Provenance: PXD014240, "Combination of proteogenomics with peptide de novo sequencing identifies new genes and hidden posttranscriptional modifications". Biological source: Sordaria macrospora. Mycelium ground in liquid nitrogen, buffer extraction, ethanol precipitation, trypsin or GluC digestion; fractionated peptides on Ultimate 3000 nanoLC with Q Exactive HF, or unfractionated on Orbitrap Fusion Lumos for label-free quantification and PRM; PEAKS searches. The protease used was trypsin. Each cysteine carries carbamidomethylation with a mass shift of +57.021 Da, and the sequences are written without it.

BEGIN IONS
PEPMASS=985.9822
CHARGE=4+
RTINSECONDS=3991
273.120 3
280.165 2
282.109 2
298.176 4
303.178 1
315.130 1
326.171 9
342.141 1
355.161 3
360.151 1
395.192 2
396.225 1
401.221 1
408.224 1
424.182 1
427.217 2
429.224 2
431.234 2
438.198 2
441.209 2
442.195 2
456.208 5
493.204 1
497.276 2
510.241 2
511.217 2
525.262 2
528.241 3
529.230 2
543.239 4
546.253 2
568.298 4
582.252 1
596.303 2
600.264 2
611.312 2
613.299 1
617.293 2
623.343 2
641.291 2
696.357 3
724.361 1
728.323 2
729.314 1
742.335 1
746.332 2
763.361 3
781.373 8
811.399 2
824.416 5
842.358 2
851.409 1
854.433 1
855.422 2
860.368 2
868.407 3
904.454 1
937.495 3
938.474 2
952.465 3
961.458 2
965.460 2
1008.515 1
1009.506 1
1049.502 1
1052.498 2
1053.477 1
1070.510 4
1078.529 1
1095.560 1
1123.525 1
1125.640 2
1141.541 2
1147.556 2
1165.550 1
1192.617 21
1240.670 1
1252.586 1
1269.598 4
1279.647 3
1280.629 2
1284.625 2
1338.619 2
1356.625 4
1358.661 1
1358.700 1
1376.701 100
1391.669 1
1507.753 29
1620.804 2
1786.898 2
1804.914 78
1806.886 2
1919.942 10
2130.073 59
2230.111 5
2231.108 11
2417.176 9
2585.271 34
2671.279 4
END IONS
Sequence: SNASSVAEGGPIAQSPAGETPIDPSLMPSPSAIQQHQQR, probability 0.98
Formula: C165H266N50O60S; Error: -0.6 ppm; Matched intensity: 84%; Cleavages seen: 29 of 38; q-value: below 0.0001; Protein: Zn(2)-C6 fungal-type domain-containing protein (SMACR_00882, A0A8S8ZPF9); Precursor neutral mass: 3939.900 Da; Order taken from the database: S1-A3, S5-V6, P11-I12, P16-A17, G18-E19, P21-I22, Q38-R39
Annotation:
303.178 → y2
431.234 → y3
568.298 → y4
696.357 → y5
824.416 → y6
937.495 → y7
1008.515 → y8
1095.560 → y9
1192.617 → y10
1279.647 → y11
427.217 → y11^3
1376.701 → y12
1507.753 → y13
1620.804 → y14
854.433 → y15^2
1804.914 → y16
1919.942 → y17
2130.073 → y19
2231.108 → y20
2417.176 → y22
2585.271 → y24
273.120 → b3
360.151 → b4
546.253 → b6
617.293 → b7
746.332 → b8
860.368 → b10
1070.510 → b12
1141.541 → b13
1269.598 → b14
1356.625 → b15
1078.529 → y9-NH3
1358.700 → y12-H2O
1786.898 → y16-H2O
1284.625 → y24-NH3^2
1391.669 → y26-H2O^2
342.141 → b4-H2O
528.241 → b6-H2O
529.230 → b6-NH3
600.264 → b7-NH3
728.323 → b8-H2O
729.314 → b8-NH3
842.358 → b10-H2O
1052.498 → b12-H2O
1053.477 → b12-NH3
1123.525 → b13-H2O
1252.586 → b14-NH3
1338.619 → b15-H2O
280.165 → internal-PSL-H2O
298.176 → internal-PSL
315.130 → internal-AEGG
326.171 → internal-PID
355.161 → internal-PAGE
456.208 → internal-PAGET
613.299 → internal-PSLMPS
623.343 → internal-PIDPSL